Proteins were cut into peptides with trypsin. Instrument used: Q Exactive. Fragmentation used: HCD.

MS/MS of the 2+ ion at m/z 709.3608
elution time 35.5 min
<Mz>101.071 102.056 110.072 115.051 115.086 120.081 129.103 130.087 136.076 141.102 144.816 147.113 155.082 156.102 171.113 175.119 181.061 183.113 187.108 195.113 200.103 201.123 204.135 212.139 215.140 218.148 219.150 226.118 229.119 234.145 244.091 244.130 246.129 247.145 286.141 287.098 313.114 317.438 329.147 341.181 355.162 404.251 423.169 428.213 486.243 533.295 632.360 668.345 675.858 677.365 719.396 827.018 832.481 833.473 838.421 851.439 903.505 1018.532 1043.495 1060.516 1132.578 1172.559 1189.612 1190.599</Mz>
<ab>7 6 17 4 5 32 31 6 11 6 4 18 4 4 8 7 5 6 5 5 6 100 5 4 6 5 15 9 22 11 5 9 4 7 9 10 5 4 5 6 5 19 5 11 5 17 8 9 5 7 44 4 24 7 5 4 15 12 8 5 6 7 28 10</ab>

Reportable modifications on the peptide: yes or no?
Negative.

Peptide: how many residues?
Number of residues: 14.

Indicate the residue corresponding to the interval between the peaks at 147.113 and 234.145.
The spacing of 87.032 matches serine (S), whose residue mass is 87.032.

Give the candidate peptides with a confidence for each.
DIGNDALSVEGLSK (almost certain)

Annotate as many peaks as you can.
102.06 imm. E | 129.10 y1-18 | 130.09 y1-17 | 147.11 y1 | 171.11 int(IG) | 187.11 int(SV) | 201.12 a2 | 229.12 b2 | 234.15 y2 | 286.14 b3 | 287.10 int(GND) | 404.25 y4 | 533.30 y5 | 632.36 y6 | 719.40 y7 | 832.48 y8 | 903.51 y9 | 1018.53 y10 | 1132.58 y11 | 1189.61 y12